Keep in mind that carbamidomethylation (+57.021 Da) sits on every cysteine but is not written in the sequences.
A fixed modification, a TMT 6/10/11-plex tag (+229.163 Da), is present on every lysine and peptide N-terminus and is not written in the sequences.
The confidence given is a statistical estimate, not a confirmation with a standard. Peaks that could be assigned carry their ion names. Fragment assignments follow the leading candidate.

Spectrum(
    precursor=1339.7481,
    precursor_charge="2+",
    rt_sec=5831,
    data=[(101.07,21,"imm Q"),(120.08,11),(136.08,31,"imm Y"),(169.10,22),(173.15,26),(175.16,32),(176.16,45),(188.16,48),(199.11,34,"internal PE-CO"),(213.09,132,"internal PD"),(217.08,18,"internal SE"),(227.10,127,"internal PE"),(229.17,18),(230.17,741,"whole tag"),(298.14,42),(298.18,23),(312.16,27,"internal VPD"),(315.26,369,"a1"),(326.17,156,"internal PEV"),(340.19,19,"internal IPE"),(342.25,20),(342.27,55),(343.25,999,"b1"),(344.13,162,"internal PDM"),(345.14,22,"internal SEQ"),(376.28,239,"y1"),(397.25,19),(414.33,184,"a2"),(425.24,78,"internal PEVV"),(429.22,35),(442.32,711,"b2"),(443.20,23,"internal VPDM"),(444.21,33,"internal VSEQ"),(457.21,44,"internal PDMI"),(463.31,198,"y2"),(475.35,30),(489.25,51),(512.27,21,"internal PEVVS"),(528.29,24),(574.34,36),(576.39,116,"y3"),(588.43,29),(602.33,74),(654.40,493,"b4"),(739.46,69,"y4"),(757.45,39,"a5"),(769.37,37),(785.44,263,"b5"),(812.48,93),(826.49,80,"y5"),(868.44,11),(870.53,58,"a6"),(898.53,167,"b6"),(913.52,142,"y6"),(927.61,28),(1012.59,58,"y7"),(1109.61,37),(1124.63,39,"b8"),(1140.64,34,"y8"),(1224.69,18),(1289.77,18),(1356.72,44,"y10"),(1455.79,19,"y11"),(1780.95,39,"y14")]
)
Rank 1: LVPDMIPEVVSEQVSSYLSK (high, 99%)
Modified residues: only the fixed ones; Calculated mass: 2677.4654 Da; Protein's organism: Mus musculus; Neutral mass: 2677.482 Da; Order taken from the database: P3-D4, P7-E8, S11-E12

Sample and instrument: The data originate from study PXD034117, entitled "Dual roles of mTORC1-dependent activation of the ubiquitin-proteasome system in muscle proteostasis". This one is from Mus musculus. The sample: material: skeletal muscle. The proteins underwent trypsin digestion. Mass spectrometer used: Q Exactive HF.